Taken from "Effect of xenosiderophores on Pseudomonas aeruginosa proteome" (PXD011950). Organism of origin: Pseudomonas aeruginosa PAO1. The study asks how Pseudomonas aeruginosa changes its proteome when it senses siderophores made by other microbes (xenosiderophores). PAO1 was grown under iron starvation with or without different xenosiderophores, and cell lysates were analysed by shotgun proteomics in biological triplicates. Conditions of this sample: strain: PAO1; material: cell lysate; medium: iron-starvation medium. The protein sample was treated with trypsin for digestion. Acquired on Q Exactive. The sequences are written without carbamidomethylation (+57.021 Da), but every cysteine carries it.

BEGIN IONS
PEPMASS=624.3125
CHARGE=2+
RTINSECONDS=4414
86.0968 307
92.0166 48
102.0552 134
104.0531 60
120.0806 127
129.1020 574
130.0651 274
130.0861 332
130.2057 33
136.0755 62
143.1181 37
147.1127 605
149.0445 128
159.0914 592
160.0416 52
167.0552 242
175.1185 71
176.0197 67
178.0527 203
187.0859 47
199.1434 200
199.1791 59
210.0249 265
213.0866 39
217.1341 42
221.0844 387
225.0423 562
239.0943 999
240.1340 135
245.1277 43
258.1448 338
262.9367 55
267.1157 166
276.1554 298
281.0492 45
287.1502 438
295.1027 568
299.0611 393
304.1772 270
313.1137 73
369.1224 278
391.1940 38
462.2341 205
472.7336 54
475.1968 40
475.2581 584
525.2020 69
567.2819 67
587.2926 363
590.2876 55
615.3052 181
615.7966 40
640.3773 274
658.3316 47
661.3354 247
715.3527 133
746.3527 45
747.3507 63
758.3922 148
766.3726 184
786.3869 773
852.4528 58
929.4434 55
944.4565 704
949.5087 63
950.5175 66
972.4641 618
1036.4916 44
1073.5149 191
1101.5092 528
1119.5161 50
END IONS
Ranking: {"FRPADAGAWEK": "99%"}
PTMs: none | Formula: C57H82N16O16 | Calculated mass: 1246.6095 Da | Mass error: +0.8 ppm | Explained intensity: 51% | Bond coverage: 7 of 10 | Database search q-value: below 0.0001 | Protein: Glycine cleavage system H protein 1 (gcvH1, Q9I136) | Position in protein: 100-110 | Taxon: Pseudomonas aeruginosa | Measured neutral mass: 1246.610 Da | Order not shown by the fragments: F1-R2, P3-D5
Peaks accounted for:
102.06 imm E
120.08 imm F
129.10 y1-H2O
130.09 y1-NH3
147.11 y1
159.09 imm W
258.14 y2-H2O
276.16 y2
287.15 b2-NH3
304.18 b2
462.23 y3
472.73 y9^2
587.29 b5
590.29 y5
615.31 precursor-H2O^2
615.80 precursor-NH3^2
658.33 b6
661.34 y6
715.35 b7
758.39 a8
786.39 b8
944.46 y9
972.46 b9
1073.51 a10
1101.51 b10